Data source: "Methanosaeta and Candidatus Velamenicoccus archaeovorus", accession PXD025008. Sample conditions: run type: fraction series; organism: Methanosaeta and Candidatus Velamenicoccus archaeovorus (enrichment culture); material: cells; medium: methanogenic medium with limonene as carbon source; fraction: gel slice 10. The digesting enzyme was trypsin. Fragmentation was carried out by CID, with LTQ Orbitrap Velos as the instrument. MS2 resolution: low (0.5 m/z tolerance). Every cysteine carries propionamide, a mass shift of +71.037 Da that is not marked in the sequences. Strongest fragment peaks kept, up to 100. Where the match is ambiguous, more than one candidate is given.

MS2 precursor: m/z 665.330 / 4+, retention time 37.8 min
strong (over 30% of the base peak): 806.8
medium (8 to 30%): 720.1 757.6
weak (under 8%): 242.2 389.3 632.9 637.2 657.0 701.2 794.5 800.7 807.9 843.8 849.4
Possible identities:
  IQFLGQAGQKGETAAEEHVSTAEEK	fairly high, 90%
Modified residues: none
Calculated mass: 2657.2933 Da
Explained intensity: 87%
Bond coverage: 4 of 24
Annotated peaks: b2+ (242.2); b3+ (389.3); b18+++ (632.9); y21+++ (720.1); y22+++ or y14-NH3++ (757.6); y23+++ or b16-H2O++ (806.8)